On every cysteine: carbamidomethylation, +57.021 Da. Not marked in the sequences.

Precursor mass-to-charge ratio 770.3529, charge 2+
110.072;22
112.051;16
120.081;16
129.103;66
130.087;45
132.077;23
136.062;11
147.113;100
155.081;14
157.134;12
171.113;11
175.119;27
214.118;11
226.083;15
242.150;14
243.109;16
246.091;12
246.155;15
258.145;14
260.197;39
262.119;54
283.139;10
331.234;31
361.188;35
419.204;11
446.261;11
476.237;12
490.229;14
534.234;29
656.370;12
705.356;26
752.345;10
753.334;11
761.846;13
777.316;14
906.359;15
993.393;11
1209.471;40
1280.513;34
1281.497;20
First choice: RFDDNEESTN[+0.9840]AIK
Est. probability: 0.99
Calculated monoisotopic mass: 1538.6849 Da | Bonds covered: 9 of 12 | Organism: Caenorhabditis elegans | Stretches of unproven order: R1-D3, N5-E6
Peak labels: 147.11 -> y1 | 129.10 -> y1-H2O | 130.09 -> y1-NH3 | 1209.47 -> b10 | 260.20 -> y2 | 1280.51 -> b11 | 331.23 -> y3 | 534.23 -> b4 | 120.08 -> F immonium | 906.36 -> b7 | 777.32 -> b6 | 446.26 -> y4 | 419.20 -> b3 | 993.39 -> b8

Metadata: Species listed for the study: Caenorhabditis elegans and Homo sapiens. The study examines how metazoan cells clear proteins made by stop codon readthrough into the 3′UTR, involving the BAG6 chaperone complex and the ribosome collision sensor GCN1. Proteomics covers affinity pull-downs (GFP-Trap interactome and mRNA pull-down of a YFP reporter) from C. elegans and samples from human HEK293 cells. Proteolysis was carried out with trypsin. Spectra were acquired by HCD fragmentation; the instrument was Q Exactive HF.